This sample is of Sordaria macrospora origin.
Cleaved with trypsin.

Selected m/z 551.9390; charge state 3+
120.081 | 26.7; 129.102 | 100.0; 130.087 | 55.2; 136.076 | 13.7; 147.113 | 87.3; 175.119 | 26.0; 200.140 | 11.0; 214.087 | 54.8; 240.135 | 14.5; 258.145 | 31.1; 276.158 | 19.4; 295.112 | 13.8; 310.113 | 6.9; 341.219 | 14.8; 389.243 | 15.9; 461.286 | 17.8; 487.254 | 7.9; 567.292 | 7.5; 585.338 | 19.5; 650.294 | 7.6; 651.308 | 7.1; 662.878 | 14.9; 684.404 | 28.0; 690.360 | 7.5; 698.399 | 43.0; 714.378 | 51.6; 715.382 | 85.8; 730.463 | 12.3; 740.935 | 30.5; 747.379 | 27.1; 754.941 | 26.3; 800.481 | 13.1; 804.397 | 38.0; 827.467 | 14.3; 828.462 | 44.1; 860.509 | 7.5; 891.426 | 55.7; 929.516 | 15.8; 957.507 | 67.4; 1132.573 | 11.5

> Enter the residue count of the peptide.
Peptide length = 17 residues.

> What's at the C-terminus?
Arginine (R)

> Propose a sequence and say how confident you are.
1. FM[Oxidation]QVAGLSGGGGDGTKR [secure, 99%]

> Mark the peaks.
* 120.081 = imm. F
* 175.119 = y1
* 240.135 = int GLS-H2O
* 258.145 = int GLS
* 295.112 = b2
* 341.219 = int VAGL
* 461.286 = y4
* 650.294 = b6
* 690.360 = y7
* 747.379 = y8
* 804.397 = y9
* 891.426 = y10
* 1132.573 = y13
Likely also present: RDTLVEIEK, 2+, precursor 551.81. Ions: y1 147.113, y2 276.158, y3 389.243, b5 585.338, b6 714.378, b7 827.467